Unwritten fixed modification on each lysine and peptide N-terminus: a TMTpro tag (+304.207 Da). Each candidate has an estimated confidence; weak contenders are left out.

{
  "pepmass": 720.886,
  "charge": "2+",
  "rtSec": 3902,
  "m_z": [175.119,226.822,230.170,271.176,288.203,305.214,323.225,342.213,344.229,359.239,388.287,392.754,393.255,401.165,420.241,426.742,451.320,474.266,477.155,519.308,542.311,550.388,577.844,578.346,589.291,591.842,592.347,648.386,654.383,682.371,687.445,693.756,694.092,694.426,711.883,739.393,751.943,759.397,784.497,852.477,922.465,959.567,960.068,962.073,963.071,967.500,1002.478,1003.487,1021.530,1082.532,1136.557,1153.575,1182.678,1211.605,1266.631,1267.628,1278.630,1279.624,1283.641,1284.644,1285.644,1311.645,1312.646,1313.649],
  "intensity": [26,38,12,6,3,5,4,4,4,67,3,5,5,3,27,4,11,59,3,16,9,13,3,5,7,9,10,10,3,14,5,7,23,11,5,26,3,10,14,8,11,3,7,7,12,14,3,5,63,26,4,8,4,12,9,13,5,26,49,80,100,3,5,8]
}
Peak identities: 175.12 is y1 +R | 288.20 is y2 +L | 359.24 is y3 +A | 474.27 is y4 +D | 589.29 is y5 +D | 759.40 is y7 +GI | 922.47 is y8 +Y | 1021.53 is y9 +V | 420.24 is b1 +D | 519.31 is b2 +V | 682.37 is b3 +Y | 739.39 is b4 +G | 852.48 is b5 +I | 967.50 is b6 +D | 1082.53 is b7 +D | 1153.58 is b8 +A | 271.18 is y2-NH3 | 342.21 is y3-NH3 | 654.38 is a3 | 711.88 is precursor-H2O++ | 401.17 is int. GIDD | 305.21 is tag ion
Leading candidate: DVYGIDDALR
How sure: confident, 99%
Alternative assignments: none
Explained intensity: 42%
Backbone bonds with an ion: 9 of 9
Neutral mass: 1439.757 Da
Residues whose order the peaks leave open: none

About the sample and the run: Digestion of the proteins employed trypsin. What were the spectra measured on? Orbitrap Fusion Lumos.